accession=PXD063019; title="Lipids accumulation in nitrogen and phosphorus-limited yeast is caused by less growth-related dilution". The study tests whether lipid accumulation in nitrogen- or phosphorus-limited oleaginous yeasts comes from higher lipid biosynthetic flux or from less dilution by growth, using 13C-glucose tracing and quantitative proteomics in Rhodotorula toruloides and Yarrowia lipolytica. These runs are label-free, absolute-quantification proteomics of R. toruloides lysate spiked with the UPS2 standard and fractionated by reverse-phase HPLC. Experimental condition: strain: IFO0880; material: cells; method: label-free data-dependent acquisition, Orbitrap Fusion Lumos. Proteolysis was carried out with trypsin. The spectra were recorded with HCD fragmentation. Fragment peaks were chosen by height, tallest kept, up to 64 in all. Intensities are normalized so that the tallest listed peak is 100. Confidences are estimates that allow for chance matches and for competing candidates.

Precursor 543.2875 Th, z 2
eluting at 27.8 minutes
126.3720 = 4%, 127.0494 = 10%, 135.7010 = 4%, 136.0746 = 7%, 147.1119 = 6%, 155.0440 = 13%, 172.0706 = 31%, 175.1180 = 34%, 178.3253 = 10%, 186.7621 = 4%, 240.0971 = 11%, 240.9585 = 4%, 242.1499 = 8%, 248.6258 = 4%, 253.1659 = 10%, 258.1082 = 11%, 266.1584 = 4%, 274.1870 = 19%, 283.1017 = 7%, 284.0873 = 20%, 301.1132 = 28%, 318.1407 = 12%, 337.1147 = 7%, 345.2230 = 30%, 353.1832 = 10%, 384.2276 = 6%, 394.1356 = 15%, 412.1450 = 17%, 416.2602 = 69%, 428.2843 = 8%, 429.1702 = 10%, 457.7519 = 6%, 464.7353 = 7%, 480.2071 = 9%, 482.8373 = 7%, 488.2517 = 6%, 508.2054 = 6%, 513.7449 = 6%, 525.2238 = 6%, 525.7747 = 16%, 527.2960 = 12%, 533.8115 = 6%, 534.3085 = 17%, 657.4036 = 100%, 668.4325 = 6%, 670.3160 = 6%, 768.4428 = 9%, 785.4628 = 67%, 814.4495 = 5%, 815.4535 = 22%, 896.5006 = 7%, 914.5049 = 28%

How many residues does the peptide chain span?
Length: 10 residues.

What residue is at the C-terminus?
Arginine (R)

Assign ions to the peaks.
175.12 y1, 274.19 y2, 345.22 y3, 416.26 y4, 657.40 y6, 785.46 y7, 914.50 y8, 457.75 y8^2, 172.07 b2, 301.11 b3, 429.17 b4, 670.32 b6, 527.30 y5-NH3, 768.44 y7-NH3, 896.50 y8-H2O, 155.04 b2-NH3, 283.10 b3-H2O, 284.09 b3-NH3, 412.15 b4-NH3, 525.22 b5-NH3, 240.10 int(EQ-H2O), 242.15 int(QL), 258.11 int(EQ)

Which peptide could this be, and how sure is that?
* GNEQLQAAVR	confident, 99%

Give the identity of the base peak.
The ion y6 accounts for m/z 657.4036: the last 6 residues (LQAAVR), charge 1+.

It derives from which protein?
BY PROTMAP: gi|342320239|gb|EGU12181.1| putative Leucine repeat containing protein [Rhodotorula glutinis ATCC 204091] (FGENESH: predicted gene_11.230, A0A0K3CLQ7, Rhodotorula toruloides), residues 280 to 289 (not unique: other genes encoding it, 1).

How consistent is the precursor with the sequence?
Theory gives m/z 543.2885; the error is then -1.9 ppm.

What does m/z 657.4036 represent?
That peak, m/z 657.4036, is y6: the last 6 residues (LQAAVR), charge 1+.